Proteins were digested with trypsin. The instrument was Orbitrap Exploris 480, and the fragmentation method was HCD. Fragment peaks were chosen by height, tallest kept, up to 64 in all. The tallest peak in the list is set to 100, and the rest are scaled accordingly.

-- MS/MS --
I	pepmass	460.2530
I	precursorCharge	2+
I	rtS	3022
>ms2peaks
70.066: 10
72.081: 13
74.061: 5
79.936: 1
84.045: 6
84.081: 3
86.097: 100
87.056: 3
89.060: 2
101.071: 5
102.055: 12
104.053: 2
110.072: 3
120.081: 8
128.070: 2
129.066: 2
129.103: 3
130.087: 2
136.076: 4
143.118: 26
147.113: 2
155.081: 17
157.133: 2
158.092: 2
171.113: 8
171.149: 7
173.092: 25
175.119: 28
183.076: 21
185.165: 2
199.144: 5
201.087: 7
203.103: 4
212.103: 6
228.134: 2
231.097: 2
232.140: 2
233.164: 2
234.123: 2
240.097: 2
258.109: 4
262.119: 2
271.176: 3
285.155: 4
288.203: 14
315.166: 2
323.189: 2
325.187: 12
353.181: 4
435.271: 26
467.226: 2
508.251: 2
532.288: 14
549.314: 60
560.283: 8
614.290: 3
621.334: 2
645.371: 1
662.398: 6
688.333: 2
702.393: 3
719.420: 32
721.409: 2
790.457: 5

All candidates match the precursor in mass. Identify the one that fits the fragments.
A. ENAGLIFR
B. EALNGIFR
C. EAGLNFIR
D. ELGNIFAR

Option C. b and y ions matched to peaks: 3 for A, 5 for B, 9 for C and 2 for D.

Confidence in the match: confident, 99%
Marked peaks:
84.045 imm(E-H2O)
86.097 imm(L/I)
87.056 imm(N)
101.071 internal-AG-CO
102.055 a1
120.081 imm(F)
129.066 internal-AG
143.118 internal-GL-CO
158.092 y1-NH3
171.113 internal-GL
173.092 a2
175.119 y1
183.076 b2-H2O
201.087 b2
228.134 internal-LN
234.123 internal-NF-CO
240.097 b3-H2O
258.109 b3
262.119 internal-NF
271.176 y2-NH3
285.155 internal-GLN
288.203 y2
323.189 y5-NH3++
353.181 b4-H2O
435.271 y3
467.226 b5-H2O
532.288 y4-NH3
549.314 y4
614.290 b6-H2O
645.371 y5-NH3
662.398 y5
702.393 y6-NH3
719.420 y6
790.457 y7